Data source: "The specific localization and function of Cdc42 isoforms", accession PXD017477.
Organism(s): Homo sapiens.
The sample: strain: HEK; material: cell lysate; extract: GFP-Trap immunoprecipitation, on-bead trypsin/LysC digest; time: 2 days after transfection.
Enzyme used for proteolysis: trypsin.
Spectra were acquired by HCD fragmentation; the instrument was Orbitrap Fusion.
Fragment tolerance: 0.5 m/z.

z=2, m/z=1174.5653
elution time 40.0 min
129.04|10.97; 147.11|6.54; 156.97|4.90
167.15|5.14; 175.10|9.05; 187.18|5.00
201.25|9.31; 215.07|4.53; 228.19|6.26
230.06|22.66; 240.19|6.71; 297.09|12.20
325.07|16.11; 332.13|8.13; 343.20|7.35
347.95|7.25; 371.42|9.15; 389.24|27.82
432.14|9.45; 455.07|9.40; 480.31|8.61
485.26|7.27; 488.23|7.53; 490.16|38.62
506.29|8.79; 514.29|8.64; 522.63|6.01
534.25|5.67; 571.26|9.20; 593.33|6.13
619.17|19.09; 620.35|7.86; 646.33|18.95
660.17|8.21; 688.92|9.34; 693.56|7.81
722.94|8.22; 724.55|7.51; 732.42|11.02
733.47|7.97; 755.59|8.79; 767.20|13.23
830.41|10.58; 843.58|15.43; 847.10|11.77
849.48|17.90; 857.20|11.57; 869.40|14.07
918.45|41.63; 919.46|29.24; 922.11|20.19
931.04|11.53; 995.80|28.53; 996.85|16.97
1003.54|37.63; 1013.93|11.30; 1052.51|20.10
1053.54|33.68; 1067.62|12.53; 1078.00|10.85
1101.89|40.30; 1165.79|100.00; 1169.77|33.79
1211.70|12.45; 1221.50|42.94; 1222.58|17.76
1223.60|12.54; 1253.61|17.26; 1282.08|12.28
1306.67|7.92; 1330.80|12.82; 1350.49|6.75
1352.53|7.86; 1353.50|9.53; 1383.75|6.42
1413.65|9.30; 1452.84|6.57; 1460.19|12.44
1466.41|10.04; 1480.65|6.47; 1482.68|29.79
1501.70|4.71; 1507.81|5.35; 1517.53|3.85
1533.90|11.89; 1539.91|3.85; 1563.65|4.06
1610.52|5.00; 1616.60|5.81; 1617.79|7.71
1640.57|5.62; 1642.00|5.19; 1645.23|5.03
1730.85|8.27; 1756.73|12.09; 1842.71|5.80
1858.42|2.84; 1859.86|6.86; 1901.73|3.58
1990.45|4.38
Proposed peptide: AASIYSSWAEEQRHLETGGQK
Probability correct: 99%
Modifications: none | Elemental formula: C101H154N30O35 | Theoretical neutral mass: 2347.1193 Da | Error: -1.4 ppm | Intensity explained: 34% | Backbone bonds with an ion: 12 of 20 | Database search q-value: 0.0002 | Protein's organism: Homo sapiens | Precursor neutral mass: 2347.116 Da
What each peak is:
| m/z | ion |
|---|---|
| 147.11 | y1 |
| 332.13 | y3 |
| 389.24 | y4 |
| 490.16 | y5 |
| 619.17 | y6 |
| 732.42 | y7 |
| 869.40 | y8 |
| 1482.68 | y13 |
| 1842.71 | y16 |
| 922.11 | y16++ |
| 1003.54 | y17++ |
| 230.06 | b3 |
| 343.20 | b4 |
| 506.29 | b5 |
| 593.33 | b6 |
| 1616.60 | b14 |
| 1101.89 | b20++ |
| 129.04 | y1-H2O |
| 325.07 | b4-H2O |
| 488.23 | b5-H2O |
| 1165.79 | precursor-H2O++ |
| 620.35 | y6 13C |